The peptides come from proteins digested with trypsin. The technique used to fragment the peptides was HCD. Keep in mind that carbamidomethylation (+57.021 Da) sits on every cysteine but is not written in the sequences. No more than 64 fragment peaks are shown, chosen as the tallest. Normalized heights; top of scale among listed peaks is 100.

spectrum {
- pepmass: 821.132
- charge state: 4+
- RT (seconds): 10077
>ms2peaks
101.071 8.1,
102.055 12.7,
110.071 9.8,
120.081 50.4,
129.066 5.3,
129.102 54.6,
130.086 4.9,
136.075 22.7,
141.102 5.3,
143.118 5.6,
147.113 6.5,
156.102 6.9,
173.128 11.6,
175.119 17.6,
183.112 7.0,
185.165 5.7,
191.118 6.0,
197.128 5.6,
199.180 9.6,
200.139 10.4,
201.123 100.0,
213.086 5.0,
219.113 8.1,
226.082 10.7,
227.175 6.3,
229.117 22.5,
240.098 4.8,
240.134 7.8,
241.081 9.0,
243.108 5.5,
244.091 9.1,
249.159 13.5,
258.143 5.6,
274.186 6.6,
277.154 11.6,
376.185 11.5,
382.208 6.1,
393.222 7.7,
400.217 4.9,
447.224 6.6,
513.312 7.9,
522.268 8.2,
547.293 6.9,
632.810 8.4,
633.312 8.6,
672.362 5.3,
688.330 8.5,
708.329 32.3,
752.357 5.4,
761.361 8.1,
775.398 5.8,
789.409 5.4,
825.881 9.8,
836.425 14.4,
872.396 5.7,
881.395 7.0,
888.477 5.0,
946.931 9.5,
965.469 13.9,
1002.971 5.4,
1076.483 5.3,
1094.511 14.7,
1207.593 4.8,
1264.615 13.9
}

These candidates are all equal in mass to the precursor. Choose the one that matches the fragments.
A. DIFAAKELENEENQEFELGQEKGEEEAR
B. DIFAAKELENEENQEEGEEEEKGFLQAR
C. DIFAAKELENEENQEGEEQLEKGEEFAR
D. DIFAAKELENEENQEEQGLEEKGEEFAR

D
Per candidate, the matched b and y ions number 10 for A, 10 for B, 15 for C and 19 for D.

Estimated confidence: 0.99
Explained peaks: y(1) (175.119), y(3) (393.222), y(4) (522.268), y(6) (708.329), y(7) (836.425), y(8) (965.469), y(9) (1094.511), y(10) (1207.593), y(11) (1264.615), y(11)²⁺ (632.810), y(13)²⁺ (761.361), y(14)²⁺ (825.881), y(16)²⁺ (946.931), b(2) (229.117), b(3) (376.185), b(4) (447.224), b(7) (775.398), b(8) (888.477), b(13)²⁺ (752.357), y(12)-NH3²⁺ (688.330), y(15)-NH3²⁺ (881.395), b(15)-NH3²⁺ (872.396), a(2) (201.123), int(FA-CO) (191.118), int(AK) (200.139), int(FA) (219.113), int(EN-H2O) (226.082), int(KE-H2O) (240.134), int(NQ) (243.108), int(EN) (244.091), int(KE) (258.143), int(AAKE) (400.217), Imm-Q (101.071), Imm-E (102.055), Imm-F (120.081), y(11)²⁺ 13C (633.312)